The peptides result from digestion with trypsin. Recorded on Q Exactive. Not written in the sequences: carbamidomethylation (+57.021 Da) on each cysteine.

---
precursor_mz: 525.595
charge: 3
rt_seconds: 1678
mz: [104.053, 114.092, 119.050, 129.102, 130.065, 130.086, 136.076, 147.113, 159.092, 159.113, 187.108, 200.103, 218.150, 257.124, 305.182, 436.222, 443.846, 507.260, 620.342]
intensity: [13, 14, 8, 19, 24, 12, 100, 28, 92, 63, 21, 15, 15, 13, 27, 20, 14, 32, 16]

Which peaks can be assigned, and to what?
[(147.11, "y1"), (218.15, "y2"), (305.18, "y3"), (436.22, "y4"), (507.26, "y5"), (620.34, "y6"), (187.11, "b2"), (129.10, "y1-H2O"), (130.09, "y1-NH3"), (159.11, "a2"), (200.10, "internal-AQ"), (257.12, "internal-AQG"), (104.05, "immonium M"), (136.08, "immonium Y"), (159.09, "immonium W")]

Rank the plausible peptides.
SVAQGYYWLAMSAK
Match probability: 99%
Runners-up: nothing close